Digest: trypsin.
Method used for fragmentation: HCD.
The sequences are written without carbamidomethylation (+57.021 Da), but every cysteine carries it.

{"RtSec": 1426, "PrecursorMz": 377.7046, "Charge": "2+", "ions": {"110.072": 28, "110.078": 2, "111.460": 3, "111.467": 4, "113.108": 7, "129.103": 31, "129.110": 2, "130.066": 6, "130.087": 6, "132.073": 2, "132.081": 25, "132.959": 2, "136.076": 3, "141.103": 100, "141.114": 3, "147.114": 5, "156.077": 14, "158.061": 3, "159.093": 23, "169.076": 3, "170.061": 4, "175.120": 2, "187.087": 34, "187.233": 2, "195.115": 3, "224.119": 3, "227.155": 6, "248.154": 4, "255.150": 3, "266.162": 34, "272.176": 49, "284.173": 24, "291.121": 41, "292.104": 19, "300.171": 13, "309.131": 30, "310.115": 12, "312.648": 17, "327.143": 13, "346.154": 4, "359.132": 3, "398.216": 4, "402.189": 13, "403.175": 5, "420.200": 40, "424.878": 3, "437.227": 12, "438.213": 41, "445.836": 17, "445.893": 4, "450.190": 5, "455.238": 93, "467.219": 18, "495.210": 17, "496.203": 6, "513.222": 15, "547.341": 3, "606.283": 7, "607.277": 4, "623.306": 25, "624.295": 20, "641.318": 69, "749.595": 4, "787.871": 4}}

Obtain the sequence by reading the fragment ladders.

At charge 2+, a precursor m/z of 377.7046 gives a neutral mass of 753.395 Da.

y ions read from the C-terminal end; the starting point is water plus a proton (19.018):
y1 147.114: +128.096 = K
y2 284.173: +137.059 = H
y3 398.216: +114.043 = N
y4 455.238: +57.022 = G
y5 641.318: +186.080 = W
Gap between the last y ion and the whole peptide (MH+): 113.08 = L/I

The peptide in the match is LWGNHK, at 753.392 Da by calculation. The steps do not tell L from I, so the letters chosen there are not shown by the ladders.

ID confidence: 99%
Ion assignments:
* 147.114 = y1+
* 284.173 = y2+
* 398.216 = y3+
* 455.238 = y4+
* 641.318 = y5+
* 300.171 = b2+
* 129.103 = y1-H2O+
* 130.087 = y1-NH3+
* 266.162 = y2-H2O+
* 437.227 = y4-H2O+
* 438.213 = y4-NH3+
* 624.295 = y5-NH3+
* 312.648 = y5-NH3++
* 272.176 = a2+
* 309.131 = internal-GNH
* 495.210 = internal-WGNH
* 110.072 = immonium H
* 159.093 = immonium W